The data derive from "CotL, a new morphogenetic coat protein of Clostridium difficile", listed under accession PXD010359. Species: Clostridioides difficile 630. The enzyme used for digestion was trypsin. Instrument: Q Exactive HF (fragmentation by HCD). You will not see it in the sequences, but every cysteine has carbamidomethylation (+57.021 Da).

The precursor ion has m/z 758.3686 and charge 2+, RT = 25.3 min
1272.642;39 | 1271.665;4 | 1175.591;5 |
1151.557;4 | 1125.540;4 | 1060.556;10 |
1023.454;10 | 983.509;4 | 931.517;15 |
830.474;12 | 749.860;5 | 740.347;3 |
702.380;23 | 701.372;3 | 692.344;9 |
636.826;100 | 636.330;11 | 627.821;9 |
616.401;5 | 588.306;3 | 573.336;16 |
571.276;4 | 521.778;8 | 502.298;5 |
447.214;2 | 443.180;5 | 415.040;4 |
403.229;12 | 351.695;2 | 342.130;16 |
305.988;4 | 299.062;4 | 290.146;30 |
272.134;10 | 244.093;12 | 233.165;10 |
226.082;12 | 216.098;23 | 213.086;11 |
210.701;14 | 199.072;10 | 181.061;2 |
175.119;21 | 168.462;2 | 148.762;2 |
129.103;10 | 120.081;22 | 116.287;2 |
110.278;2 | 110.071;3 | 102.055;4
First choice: NEPDETKEAVIN(deam)R
Confidence in the match: firm, 99%
Intensity explained: 74%; Bonds covered: 11 of 12; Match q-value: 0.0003; Neutral mass: 1514.723 Da; Residues the ladder does not order: N1-E2
Annotation:
- 636.826: y11++
- 1272.642: y11+
- 290.146: y2+
- 702.380: y6+
- 216.098: a2+
- 175.119: y1+
- 573.336: y5+
- 342.130: int(EPD)
- 931.517: y8+
- 830.474: y7+
- 226.082: b2-H2O+
- 403.229: y3+
- 244.093: b2+
- 213.086: int(PD)
- 272.134: y2-H2O+
- 1060.556: y9+
- 627.821: y11-H2O++
- 692.344: y12-H2O++
- 521.778: y9-H2O++
- 1175.591: y10+
- 443.180: int(PDET)
- 749.860: prec-NH3++
- 502.298: y4+
- 571.276: int(PDETK)
- 102.055: E immonium
- 351.695: y6++